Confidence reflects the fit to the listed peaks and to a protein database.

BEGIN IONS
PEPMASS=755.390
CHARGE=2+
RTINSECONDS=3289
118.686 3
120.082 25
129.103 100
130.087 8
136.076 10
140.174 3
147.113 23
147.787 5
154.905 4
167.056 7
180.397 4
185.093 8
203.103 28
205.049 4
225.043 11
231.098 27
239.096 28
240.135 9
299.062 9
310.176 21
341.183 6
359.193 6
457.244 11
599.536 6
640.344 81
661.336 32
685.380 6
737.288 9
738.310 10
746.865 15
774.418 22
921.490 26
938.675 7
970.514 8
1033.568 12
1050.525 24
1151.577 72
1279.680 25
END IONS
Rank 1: TEKTEFLGFFYK [very strong, 99%]
Elemental formula: C74H104N14O20; Calculated monoisotopic mass: 1508.7551 Da; Share of listed intensity explained: 78%; Bond coverage: 9 of 11; Order not fixed by the main ion series: T1-E2, G8-F9
Fragment assignments:
y1 147.113
y2 310.176
y3 457.244
y5 661.336
y6 774.418
y7 921.490
y8 1050.525
y9 1151.577
y10 1279.680
y10++ 640.344
b2 231.098
b3 359.193
y1-H2O 129.103
y1-NH3 130.087
b3-H2O 341.183
a2 203.103
precursor-NH3++ 746.865
immonium F 120.082
immonium Y 136.076

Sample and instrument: This sample is of Homo sapiens origin. Protein digestion was performed with trypsin. Fragmented by HCD.